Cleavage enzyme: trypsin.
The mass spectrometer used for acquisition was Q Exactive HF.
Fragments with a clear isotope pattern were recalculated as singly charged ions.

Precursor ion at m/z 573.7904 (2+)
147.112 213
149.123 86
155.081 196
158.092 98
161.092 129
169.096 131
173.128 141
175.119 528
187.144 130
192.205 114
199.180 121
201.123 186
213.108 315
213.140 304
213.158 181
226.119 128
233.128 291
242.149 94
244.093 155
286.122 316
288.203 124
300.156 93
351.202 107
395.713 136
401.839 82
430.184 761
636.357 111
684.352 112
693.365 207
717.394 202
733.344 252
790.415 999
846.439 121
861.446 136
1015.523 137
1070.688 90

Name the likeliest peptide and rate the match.
  MGPAPGQGLYR 99%

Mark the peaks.
y1-NH3 (158.092), y1 (175.119), internal-GPA (226.119), b3 (286.122), y7++ (395.713), y5 (636.357), y6 (693.365), y7 (790.415), y8 (861.446), y10 (1015.523)